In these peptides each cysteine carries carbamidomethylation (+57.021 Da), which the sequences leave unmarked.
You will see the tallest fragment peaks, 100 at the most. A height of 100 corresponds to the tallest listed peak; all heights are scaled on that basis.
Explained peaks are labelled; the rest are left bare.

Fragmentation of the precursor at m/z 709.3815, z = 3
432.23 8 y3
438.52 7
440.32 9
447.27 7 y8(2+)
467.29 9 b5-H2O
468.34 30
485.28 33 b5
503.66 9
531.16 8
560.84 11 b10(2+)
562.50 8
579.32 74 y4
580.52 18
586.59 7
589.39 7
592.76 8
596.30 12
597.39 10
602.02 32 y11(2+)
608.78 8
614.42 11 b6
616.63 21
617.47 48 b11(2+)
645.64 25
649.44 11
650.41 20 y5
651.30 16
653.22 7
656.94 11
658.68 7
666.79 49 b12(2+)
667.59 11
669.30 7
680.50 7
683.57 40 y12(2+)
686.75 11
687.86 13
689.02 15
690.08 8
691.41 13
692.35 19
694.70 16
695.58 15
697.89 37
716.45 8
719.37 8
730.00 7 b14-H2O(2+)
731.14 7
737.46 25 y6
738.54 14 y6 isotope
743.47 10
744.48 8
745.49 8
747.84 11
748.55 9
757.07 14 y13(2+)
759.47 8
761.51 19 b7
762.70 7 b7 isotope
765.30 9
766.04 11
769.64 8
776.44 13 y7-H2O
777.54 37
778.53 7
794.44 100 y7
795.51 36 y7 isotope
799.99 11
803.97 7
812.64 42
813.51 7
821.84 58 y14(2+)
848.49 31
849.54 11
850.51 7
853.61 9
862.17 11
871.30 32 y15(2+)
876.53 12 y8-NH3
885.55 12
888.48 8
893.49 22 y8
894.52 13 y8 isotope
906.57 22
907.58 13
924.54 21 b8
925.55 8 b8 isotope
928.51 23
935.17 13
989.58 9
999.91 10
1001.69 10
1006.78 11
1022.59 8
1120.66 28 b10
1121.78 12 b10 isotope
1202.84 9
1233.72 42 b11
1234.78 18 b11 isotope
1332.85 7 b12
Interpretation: GTLNVEFYPVLVGSAFK(+43.01)NK
Probability: 0.90
Monoisotopic mass: 2125.1208 Da
Error: +0.9 ppm
Organism: Bacillus subtilis

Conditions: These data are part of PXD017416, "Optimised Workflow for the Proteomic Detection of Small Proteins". Biological source: Bacillus subtilis subsp. subtilis str. 168. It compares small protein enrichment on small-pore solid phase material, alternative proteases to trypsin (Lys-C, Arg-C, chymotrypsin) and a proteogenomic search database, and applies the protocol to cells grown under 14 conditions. Recorded for this sample: strain: 168 trp+; material: cells; extract: Lys-C digest; method: LTQ Orbitrap Elite, CID. Peptides were generated by digestion with trypsin. Spectra were acquired by CID fragmentation. Expect fragment mass errors of up to 0.5 m/z.